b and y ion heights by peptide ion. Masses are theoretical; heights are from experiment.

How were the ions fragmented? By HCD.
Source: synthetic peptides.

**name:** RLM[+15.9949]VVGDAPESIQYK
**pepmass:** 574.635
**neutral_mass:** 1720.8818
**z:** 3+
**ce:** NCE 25
# ProductMz	Abund %	label
147.113	2	y(1)
308.186	11	b(5)^2+
310.176	3	y(2)
336.697	2	b(6)^2+
394.210	8	b(7)^2+
417.228	5	b(3)
429.729	4	b(8)^2+
432.727	100	y(7)^2+
438.235	3	y(3)
468.245	7	y(8)^2+
516.296	18	b(4)
551.319	3	y(4)
615.365	11	b(5)
638.351	15	y(5)
672.386	4	b(6)
767.393	13	y(6)
787.413	41	b(7)
858.450	51	b(8)
864.446	59	y(7)
935.483	3	y(8)
1050.510	2	y(9)
1107.532	7	y(10)
END

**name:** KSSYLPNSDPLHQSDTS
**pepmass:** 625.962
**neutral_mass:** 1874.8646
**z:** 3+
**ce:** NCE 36
# ProductMz	Abund %	label
106.050	76	y(1)
207.098	28	y(2)
216.134	11	b(2)
303.166	4	b(3)
338.687	4	b(6)^2+
439.224	4	b(8)^2+
442.709	4	y(8)^2+
466.230	21	b(4)
537.215	2	y(5)
579.314	100	b(5)
670.336	5	b(12)^2+
674.274	11	y(6)
676.366	6	b(6)
734.365	10	b(13)^2+
777.881	4	b(14)^2+
787.358	4	y(7)
790.409	11	b(7)
835.394	11	b(15)^2+
877.441	5	b(8)
884.411	18	y(8)
992.468	16	b(9)
999.438	2	y(9)
1202.605	5	b(11)
END

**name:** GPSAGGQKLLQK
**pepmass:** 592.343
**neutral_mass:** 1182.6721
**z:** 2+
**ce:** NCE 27
# ProductMz	Abund %	label
147.113	53	y(1)
155.081	42	b(2)
242.114	40	b(3)
275.171	43	y(2)
313.151	26	b(4)
342.177	3	b(8)^2+
370.172	10	b(5)
388.255	33	y(3)
398.719	2	b(9)^2+
407.761	3	y(7)^2+
427.194	4	b(6)
436.272	14	y(8)^2+
455.261	3	b(10)^2+
471.790	55	y(9)^2+
501.340	20	y(4)
515.306	42	y(10)^2+
519.291	18	b(11)^2+
563.833	44	y(11)^2+
629.434	17	y(5)
683.347	11	b(8)
757.493	7	y(6)
796.431	32	b(9)
814.515	31	y(7)
871.536	100	y(8)
909.515	60	b(10)
942.573	35	y(9)
1029.605	58	y(10)
1037.574	48	b(11)
END

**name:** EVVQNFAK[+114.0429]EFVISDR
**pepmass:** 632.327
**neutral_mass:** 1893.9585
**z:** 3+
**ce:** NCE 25
# ProductMz	Abund %	label
175.119	5	y(1)
229.118	28	b(2)
245.635	5	y(4)^2+
290.146	7	y(2)
295.169	5	y(5)^2+
328.187	4	b(3)
368.703	6	y(6)^2+
377.178	39	y(3)
456.245	6	b(4)
490.262	100	y(4)
554.293	28	y(8)^2+
589.330	79	y(5)
589.812	19	y(9)^2+
653.825	6	b(10)^2+
663.346	14	y(10)^2+
703.359	5	b(11)^2+
717.357	7	b(6)
720.367	31	y(11)^2+
736.399	49	y(6)
784.397	23	y(12)^2+
788.394	10	b(7)
833.931	64	y(13)^2+
865.441	39	y(7)
1107.579	8	y(8)
1159.574	4	b(9)
1178.616	6	y(9)
END

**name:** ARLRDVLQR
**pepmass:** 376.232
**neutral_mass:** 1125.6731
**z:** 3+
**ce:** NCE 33
# ProductMz	Abund %	label
175.119	66	y(1)
208.634	4	y(3)^2+
228.146	10	b(2)
249.169	16	b(4)^2+
303.178	52	y(2)
306.682	100	b(5)^2+
341.230	4	b(3)
356.217	28	b(6)^2+
393.733	9	y(6)^2+
412.759	30	b(7)^2+
416.262	83	y(3)
450.275	65	y(7)^2+
476.788	27	b(8)^2+
497.331	2	b(4)
515.330	53	y(4)
612.358	4	b(5)
630.357	19	y(5)
711.426	2	b(6)
824.510	1	b(7)
END

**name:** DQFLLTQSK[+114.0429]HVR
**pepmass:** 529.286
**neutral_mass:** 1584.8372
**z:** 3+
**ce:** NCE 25
# ProductMz	Abund %	label
175.119	2	y(1)
244.093	32	b(2)
274.187	2	y(2)
370.712	1	y(5)^2+
391.161	9	b(3)
411.246	3	y(3)
434.741	3	y(6)^2+
485.265	22	y(7)^2+
504.245	2	b(4)
541.807	36	y(8)^2+
598.349	41	y(9)^2+
653.384	1	y(4)
671.883	100	y(10)^2+
740.416	5	y(5)
868.475	3	y(6)
969.522	6	y(7)
1082.607	3	y(8)
END

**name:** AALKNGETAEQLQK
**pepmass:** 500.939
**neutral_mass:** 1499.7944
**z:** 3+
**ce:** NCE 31
# ProductMz	Abund %	label
143.081	60	b(2)
147.113	52	y(1)
249.655	5	b(5)^2+
256.166	13	b(3)
275.171	30	y(2)
358.701	5	y(6)^2+
388.255	34	y(3)
393.211	5	b(8)^2+
409.224	5	y(7)^2+
493.251	11	b(10)^2+
498.303	24	b(5)
516.314	49	y(4)
555.325	4	b(6)
623.325	57	y(11)^2+
645.357	100	y(5)
677.852	3	b(13)^2+
679.867	49	y(12)^2+
684.367	22	b(7)
715.386	11	y(13)^2+
716.394	80	y(6)
785.415	13	b(8)
817.441	56	y(7)
856.452	10	b(9)
946.484	9	y(8)
985.495	21	b(10)
1003.505	68	y(9)
END

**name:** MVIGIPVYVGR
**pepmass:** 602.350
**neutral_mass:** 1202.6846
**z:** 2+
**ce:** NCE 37
# ProductMz	Abund %	label
175.119	28	y(1)
231.116	25	b(2)
232.140	3	y(2)
331.209	2	y(3)
345.700	7	y(6)^2+
401.222	10	b(4)
487.295	3	y(9)^2+
494.272	7	y(4)
593.341	5	y(5)
690.393	100	y(6)
803.477	4	y(7)
860.499	35	y(8)
973.583	32	y(9)
END

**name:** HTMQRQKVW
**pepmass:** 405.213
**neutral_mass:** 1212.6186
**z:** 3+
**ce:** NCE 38
# ProductMz	Abund %	label
205.097	100	y(1)
239.114	73	b(2)
304.166	11	y(2)
327.661	14	b(5)^2+
370.154	7	b(3)
391.690	17	b(6)^2+
422.743	20	y(6)^2+
455.737	26	b(7)^2+
488.263	2	y(7)^2+
498.213	4	b(4)
505.272	11	b(8)^2+
654.314	7	b(5)
716.420	3	y(5)
782.373	7	b(6)
844.479	33	y(6)
910.468	9	b(7)
975.519	3	y(7)
END

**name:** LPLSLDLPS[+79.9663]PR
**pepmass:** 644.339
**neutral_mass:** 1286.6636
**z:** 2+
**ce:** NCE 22
# ProductMz	Abund %	label
175.119	13	y(1)
211.144	27	b(2)
272.172	94	y(2)
324.228	23	b(3)
411.260	15	b(4)
524.344	22	b(5)
536.223	48	y(4)
587.797	100	y(10)^2+
639.371	34	b(6)
649.307	25	y(5)
752.455	36	b(7)
764.334	66	y(6)
877.418	22	y(7)
964.450	45	y(8)
1077.534	26	y(9)
END

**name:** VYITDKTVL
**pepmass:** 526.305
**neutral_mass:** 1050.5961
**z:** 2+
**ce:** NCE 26
# ProductMz	Abund %	label
132.102	24	y(1)
231.170	4	y(2)
263.139	79	b(2)
376.223	7	b(3)
395.239	8	y(7)^2+
411.224	2	b(7)^2+
460.313	3	y(4)
476.771	3	y(8)^2+
477.271	4	b(4)
575.340	14	y(5)
592.298	1	b(5)
676.388	62	y(6)
720.393	3	b(6)
789.472	100	y(7)
821.440	19	b(7)
920.509	10	b(8)
952.535	19	y(8)
END

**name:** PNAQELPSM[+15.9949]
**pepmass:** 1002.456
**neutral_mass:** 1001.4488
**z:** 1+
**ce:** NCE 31
# ProductMz	Abund %	label
212.103	24	b(2)
283.140	33	b(3)
350.138	79	y(3)
411.199	47	b(4)
463.222	28	y(4)
540.241	100	b(5)
653.325	79	b(6)
END

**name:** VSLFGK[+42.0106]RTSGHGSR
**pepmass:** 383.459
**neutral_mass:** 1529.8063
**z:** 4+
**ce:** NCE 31
# ProductMz	Abund %	label
175.119	4	y(1)
187.108	3	b(2)
228.619	4	y(4)^2+
319.172	8	y(3)
362.192	3	y(10)^3+
411.215	17	y(11)^3+
429.220	2	y(8)^2+
448.909	1	y(12)^3+
456.231	3	y(4)
513.253	4	y(5)
514.273	6	y(9)^2+
542.784	60	y(10)^2+
600.285	3	y(6)
616.318	100	y(11)^2+
672.860	3	y(12)^2+
701.333	5	y(7)
END

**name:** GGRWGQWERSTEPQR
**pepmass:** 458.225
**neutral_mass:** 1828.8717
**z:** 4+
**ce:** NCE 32
# ProductMz	Abund %	label
115.050	3	b(2)
175.119	29	y(1)
200.619	27	y(3)^2+
229.119	7	b(4)^2+
257.630	7	b(5)^2+
271.151	14	b(3)
303.178	16	y(2)
321.659	3	b(6)^2+
400.230	100	y(3)
414.699	1	b(7)^2+
437.230	14	y(7)^2+
457.231	8	b(4)
501.752	42	y(8)^2+
514.252	16	b(5)
529.273	7	y(4)
557.271	4	b(9)^2+
572.617	3	y(13)^3+
591.624	4	y(14)^3+
594.791	92	y(9)^2+
600.786	4	b(10)^2+
642.311	38	b(6)
651.310	17	b(11)^2+
658.821	5	y(10)^2+
687.331	2	y(11)^2+
715.832	10	b(12)^2+
717.353	6	y(6)
828.390	3	b(7)
END